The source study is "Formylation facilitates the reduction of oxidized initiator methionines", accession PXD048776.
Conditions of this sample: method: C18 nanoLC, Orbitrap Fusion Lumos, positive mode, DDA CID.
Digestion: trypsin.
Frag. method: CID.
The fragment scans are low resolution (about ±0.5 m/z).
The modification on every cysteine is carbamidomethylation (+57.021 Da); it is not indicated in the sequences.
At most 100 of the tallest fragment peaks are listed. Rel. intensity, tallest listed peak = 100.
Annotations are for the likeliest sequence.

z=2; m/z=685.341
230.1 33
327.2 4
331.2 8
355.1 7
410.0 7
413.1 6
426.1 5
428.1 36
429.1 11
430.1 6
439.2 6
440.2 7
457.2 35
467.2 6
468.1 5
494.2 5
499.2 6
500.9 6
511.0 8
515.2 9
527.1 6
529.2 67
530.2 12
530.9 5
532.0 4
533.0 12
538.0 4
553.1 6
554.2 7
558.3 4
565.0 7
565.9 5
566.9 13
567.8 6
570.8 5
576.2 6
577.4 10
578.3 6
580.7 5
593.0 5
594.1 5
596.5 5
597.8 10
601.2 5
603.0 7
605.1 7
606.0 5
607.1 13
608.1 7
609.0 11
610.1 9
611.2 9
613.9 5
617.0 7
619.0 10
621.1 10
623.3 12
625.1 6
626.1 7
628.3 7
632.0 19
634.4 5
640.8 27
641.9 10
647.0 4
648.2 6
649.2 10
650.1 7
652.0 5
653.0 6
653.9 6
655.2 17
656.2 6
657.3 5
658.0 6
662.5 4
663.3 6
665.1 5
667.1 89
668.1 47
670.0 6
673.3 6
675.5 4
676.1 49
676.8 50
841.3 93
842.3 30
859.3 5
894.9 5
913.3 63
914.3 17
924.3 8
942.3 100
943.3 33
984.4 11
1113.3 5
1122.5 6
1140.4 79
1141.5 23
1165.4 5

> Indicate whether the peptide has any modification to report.
No.

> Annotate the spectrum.
- b8, 942.3
- b7, 841.3
- b10, 1140.4
- y5, 529.2
- y8, 913.3
- p-H2O++, 676.1
- y4, 428.1
- b4, 457.2
- y2, 230.1
- b8 13C, 943.3
- b7 13C, 842.3
- b10 13C, 1141.5
- y8 13C, 914.3
- b6, 655.2
- y5 13C, 530.2
- y4 13C, 429.1
- y9, 984.4
- y3, 331.2
- b4-NH3, 440.2
- b5, 554.2
- b4-H2O, 439.2
- b6 13C, 656.2
- b10-H2O, 1122.5

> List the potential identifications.
KQEAPTWTPTPN [0.99]

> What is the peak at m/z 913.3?
m/z 913.3 = y8; the last 8 residues (PTWTPTPN), charge 1+.

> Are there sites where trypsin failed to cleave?
Yes, 1: after K1.

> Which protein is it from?
Probable L,D-transpeptidase ErfK/SrfK (erfK, P39176), residues 142 to 153.

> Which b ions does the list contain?
b4, b5, b6, b7, b8 and b10.